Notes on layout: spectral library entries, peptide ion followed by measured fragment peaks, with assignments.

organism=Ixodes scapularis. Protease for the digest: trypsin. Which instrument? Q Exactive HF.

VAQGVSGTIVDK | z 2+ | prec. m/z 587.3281
101.071	68	immonium Q
110.072	10	?
129.102	34	y(1)-H2O+
130.087	22	y(1)-NH3+
136.076	15	?
143.118	55	a(2)+
147.113	41	y(1)+
158.092	13	internal QG-CO
159.077	6	internal GT
160.042	6	?
168.077	12	?
169.097	7	?
171.113	35	b(2)+
175.119	35	?
178.053	69	?
183.077	13	?
185.165	16	internal IV-CO
186.088	14	internal QG
200.103	22	internal AQ
210.025	41	?
213.160	6	internal IV
215.139	6	internal TI
216.515	8	?
223.987	7	?
226.119	12	?
228.098	17	?
240.134	18	?
241.997	23	?
254.150	23	?
257.125	11	internal AQG
262.140	65	y(2)+
268.129	14	?
271.176	11	a(3)+
285.120	7	?
285.153	7	?
300.157	15	?
313.188	11	?
328.195	7	?
341.181	23	?
355.164	6	?
356.193	14	b(4)+
359.191	17	internal SGTI
361.208	61	y(3)+
384.186	6	?
440.253	8	?
474.292	21	y(4)+
491.210	18	?
495.220	20	?
497.272	19	?
563.283	19	?
569.337	20	?
575.343	6	y(5)+
596.335	6	?
608.307	6	?
625.323	8	?
632.361	37	y(6)+
704.367	16	?
719.395	100	y(7)+
775.405	14	?
819.465	7	?
872.459	46	?
875.485	74	y(9)+
985.527	40	y(10)-H2O+
986.516	9	y(10)-NH3+
Probability: 99%

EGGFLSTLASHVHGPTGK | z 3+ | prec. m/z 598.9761
102.056	7	a(1)+
110.072	21	immonium H
114.092	11	?
120.081	100	immonium F
129.102	17	y(1)-H2O+
130.087	10	y(1)-NH3+
134.993	5	?
136.076	14	?
146.060	5	?
147.113	11	y(1)+
159.092	12	?
160.043	5	?
166.965	8	?
169.061	13	b(2)-H2O+
175.119	10	?
177.102	16	?
183.150	29	?
187.144	16	internal TL-CO
189.087	5	internal ST
192.015	10	?
198.087	8	?
201.124	5	internal LS
204.134	8	y(2)+
208.976	5	?
210.025	17	?
211.144	9	?
215.139	5	internal TL
225.099	9	internal SH
236.987	12	?
259.123	5	?
272.171	15	?
284.161	14	?
337.212	15	?
341.245	5	?
345.156	37	?
355.224	6	?
358.270	15	?
370.028	5	?
373.150	11	b(4)-H2O+
402.235	7	y(4)+
409.228	8	?
419.290	12	?
459.258	25	y(5)+
460.248	7	y(9)++
468.306	8	?
546.285	14	?
552.300	6	y(11)++
578.301	11	y(6)-H2O+
581.391	6	?
596.318	32	y(6)+
647.324	9	?
659.380	9	?
660.373	5	?
695.384	10	y(7)+
696.377	6	?
761.371	27	?
774.400	7	?
832.434	10	y(8)+
874.461	8	?
911.445	5	?
919.473	19	y(9)+
990.507	32	y(10)+
1103.592	8	y(11)+
1291.670	12	y(13)+
Probability: 99%

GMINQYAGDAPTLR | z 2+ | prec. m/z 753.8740
101.072	3	immonium Q
102.055	3	?
110.072	4	?
113.071	11	?
115.296	3	?
120.081	9	?
129.102	11	?
130.087	3	?
132.077	3	?
133.061	3	?
136.076	14	immonium Y
147.113	4	?
157.134	3	?
158.093	3	y(1)-NH3+
161.074	3	a(2)+
166.966	5	?
175.119	23	y(1)+
189.070	11	b(2)+
192.015	5	?
194.029	3	?
197.129	3	?
203.066	3	?
210.026	12	?
215.169	11	?
217.134	3	?
226.083	4	?
226.121	3	?
228.134	4	internal IN
243.110	10	internal NQ
244.698	3	?
300.128	4	?
349.996	4	?
469.276	5	y(4)-NH3+
486.305	20	y(4)+
557.341	100	y(5)+
729.387	27	y(7)+
800.430	55	y(8)+
887.516	4	?
963.484	42	y(9)+
968.485	4	?
1091.539	5	y(10)+
1205.589	5	y(11)+
Probability: 99%

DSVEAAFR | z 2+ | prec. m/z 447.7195
102.055	5	immonium E
110.072	33	?
115.021	22	?
120.081	28	immonium F
123.989	13	?
129.102	24	?
130.050	5	?
136.076	20	?
141.102	10	?
147.112	5	?
149.045	30	?
151.042	13	?
155.119	6	?
156.077	11	?
158.092	20	y(1)-NH3+
160.043	31	?
173.129	25	?
175.071	16	a(2)+
175.119	55	y(1)+
176.020	84	?
178.053	16	?
183.114	11	?
185.056	6	b(2)-H2O+
190.098	6	?
192.014	6	?
194.030	38	?
200.140	28	?
201.124	16	?
203.066	13	b(2)+
210.028	4	?
211.009	13	?
213.005	3	?
215.168	11	?
220.064	14	?
225.042	4	?
226.003	11	?
228.169	4	?
229.118	5	?
256.130	4	?
259.165	7	?
264.987	19	?
272.124	11	internal EAA
284.124	4	b(3)-H2O+
305.160	8	y(2)-NH3+
305.935	4	?
322.189	27	y(2)+
326.985	20	?
338.183	6	?
341.016	5	?
343.017	48	?
344.991	4	?
359.028	19	?
361.026	100	?
393.224	7	y(3)+
424.292	5	?
464.261	54	y(4)+
502.288	5	?
575.288	10	y(5)-H2O+
576.282	5	y(5)-NH3+
593.304	66	y(5)+
599.352	10	?
600.355	25	?
683.031	22	?
692.372	10	y(6)+
Probability: 99%

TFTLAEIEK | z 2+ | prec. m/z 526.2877
101.006	2	?
101.071	10	?
102.055	2	immonium E
106.065	2	?
110.072	15	?
115.975	6	?
120.081	34	immonium F
123.988	2	?
129.102	16	y(1)-H2O+
130.050	2	?
130.087	11	y(1)-NH3+
133.061	3	?
134.993	15	?
136.076	12	?
147.113	13	y(1)+
155.960	3	?
157.133	2	internal LA-CO
158.095	2	?
160.043	9	?
166.965	9	?
169.134	2	?
175.119	9	?
177.103	6	?
183.149	2	?
185.129	2	internal LA
187.144	10	internal TL-CO
192.015	2	?
197.128	6	internal TL-H2O
201.087	13	internal AE
203.119	2	?
210.025	41	?
215.139	13	internal TL
221.129	100	a(2)+
223.986	9	?
224.995	4	?
235.144	2	?
240.135	2	?
241.997	13	?
243.134	2	internal EI
244.165	3	?
249.123	12	b(2)+
258.145	13	y(2)-H2O+
263.139	2	?
273.969	5	?
276.155	9	y(2)+
286.176	6	internal TLA
302.066	7	?
313.186	2	?
314.172	11	internal LAE
326.170	2	?
351.207	8	?
382.233	2	?
389.239	13	y(3)+
397.207	3	?
415.218	17	internal TLAE
518.284	3	y(4)+
566.400	2	?
589.315	17	y(5)+
641.393	3	?
679.496	3	?
702.401	10	y(6)+
803.451	17	y(7)+
813.441	2	?
991.273	2	?
Probability: 99%